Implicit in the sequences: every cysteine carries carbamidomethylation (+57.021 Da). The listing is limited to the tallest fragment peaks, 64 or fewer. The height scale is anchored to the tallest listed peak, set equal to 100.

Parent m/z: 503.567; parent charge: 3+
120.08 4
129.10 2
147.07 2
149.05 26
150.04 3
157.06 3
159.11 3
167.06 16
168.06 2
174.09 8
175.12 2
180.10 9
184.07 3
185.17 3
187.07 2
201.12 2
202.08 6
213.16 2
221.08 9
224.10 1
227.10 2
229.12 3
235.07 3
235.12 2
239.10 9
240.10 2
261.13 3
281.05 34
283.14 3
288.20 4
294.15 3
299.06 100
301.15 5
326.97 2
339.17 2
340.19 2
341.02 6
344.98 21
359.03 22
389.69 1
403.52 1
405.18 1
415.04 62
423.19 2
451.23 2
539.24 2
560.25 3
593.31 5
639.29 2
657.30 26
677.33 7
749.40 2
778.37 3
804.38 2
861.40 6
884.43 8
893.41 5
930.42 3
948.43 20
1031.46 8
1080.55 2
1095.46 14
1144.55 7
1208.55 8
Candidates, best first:
* NSVLM[Oxidation]SGFPHEM[Oxidation]K (confidence 0.65)
* NSVIM[Oxidation]SGFPHEM[Oxidation]K (confidence 0.35)
Observed mass: 1507.679 Da
Peak identities for the first candidate:
294.15: y2
423.19: y3
560.25: y4
657.30: y5
804.38: y6
861.40: y7
948.43: y8
1095.46: y9
1208.55: y10
403.52: y10+++
202.08: b2
301.15: b3
129.10: y1-H2O
405.18: y3-H2O
593.31: y5-CH4SO
639.29: y5-H2O
884.43: y8-CH4SO
930.42: y8-H2O
1031.46: y9-CH4SO
539.24: y9-H2O++
1144.55: y10-CH4SO
184.07: b2-H2O
283.14: b3-H2O
174.09: a2
120.08: imm. F

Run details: The study covers Spodoptera frugiperda and Trichoplusia ni. Conditions of this sample: strain: High Five; material: cells; extract: tryptic peptides, high pH reversed-phase prefractionated; method: MaxQuant Andromeda peak list, HCD FTMS. Proteolysis was carried out with trypsin. Where isotope peaks gave a fragment's charge, it was converted to its singly charged m/z.